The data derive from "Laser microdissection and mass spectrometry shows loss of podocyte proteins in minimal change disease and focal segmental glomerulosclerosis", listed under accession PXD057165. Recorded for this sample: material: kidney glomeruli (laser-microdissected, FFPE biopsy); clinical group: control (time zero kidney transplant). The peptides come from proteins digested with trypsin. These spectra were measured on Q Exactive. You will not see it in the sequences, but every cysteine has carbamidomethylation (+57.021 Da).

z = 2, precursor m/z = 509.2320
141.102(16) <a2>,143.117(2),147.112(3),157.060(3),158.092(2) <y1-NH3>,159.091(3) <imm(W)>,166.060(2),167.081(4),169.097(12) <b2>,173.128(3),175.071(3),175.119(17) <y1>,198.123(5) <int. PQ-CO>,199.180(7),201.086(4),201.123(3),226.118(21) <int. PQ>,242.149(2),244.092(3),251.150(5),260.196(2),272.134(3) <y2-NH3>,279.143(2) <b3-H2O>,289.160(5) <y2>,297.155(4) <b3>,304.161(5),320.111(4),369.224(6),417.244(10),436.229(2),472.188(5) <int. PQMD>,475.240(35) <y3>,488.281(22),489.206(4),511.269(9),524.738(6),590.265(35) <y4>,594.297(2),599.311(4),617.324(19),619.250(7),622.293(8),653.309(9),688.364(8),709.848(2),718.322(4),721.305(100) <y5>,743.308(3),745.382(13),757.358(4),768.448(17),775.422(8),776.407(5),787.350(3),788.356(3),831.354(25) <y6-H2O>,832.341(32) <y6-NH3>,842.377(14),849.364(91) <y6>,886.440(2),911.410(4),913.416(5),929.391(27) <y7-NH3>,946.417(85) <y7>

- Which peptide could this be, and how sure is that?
  APQMDWNR
P(correct): 99%

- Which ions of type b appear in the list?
  b2 and b3.

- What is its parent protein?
  Na(+)/H(+) exchange regulatory cofactor NHE-RF2 (NHERF2, Q15599), residues 322 to 329.